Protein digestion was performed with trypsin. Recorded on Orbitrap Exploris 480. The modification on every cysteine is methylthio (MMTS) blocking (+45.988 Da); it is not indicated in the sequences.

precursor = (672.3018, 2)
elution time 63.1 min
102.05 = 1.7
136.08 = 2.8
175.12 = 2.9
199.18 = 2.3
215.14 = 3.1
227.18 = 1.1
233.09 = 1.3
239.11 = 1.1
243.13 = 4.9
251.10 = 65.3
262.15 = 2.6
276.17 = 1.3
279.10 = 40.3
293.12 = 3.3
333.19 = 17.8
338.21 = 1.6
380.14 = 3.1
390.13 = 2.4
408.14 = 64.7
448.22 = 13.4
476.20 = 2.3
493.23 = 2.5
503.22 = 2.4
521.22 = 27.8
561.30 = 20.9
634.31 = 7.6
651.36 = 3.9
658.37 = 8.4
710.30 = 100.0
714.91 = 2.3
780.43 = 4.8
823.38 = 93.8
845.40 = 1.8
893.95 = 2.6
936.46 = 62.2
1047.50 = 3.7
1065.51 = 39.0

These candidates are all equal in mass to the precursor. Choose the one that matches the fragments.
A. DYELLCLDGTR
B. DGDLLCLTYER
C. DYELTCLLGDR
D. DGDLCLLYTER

Final answer: A, DYELLCLDGTR. Per candidate, the matched b and y ions number 13 for A, 1 for B, 7 for C and 1 for D.

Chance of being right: 0.99
Marked peaks: y1 at 175.12; y2 at 276.17; y3 at 333.19; y4 at 448.22; y5 at 561.30; y6 at 710.30; y7 at 823.38; y8 at 936.46; y9 at 1065.51; b2 at 279.10; b3 at 408.14; b4 at 521.22; b5 at 634.31; y9-H2O at 1047.50; b3-H2O at 390.13; b4-H2O at 503.22; a2 at 251.10; a4 at 493.23; int. LL-CO at 199.18; int. EL-CO at 215.14; int. LL at 227.18; int. EL at 243.13; immonium E at 102.05; immonium Y at 136.08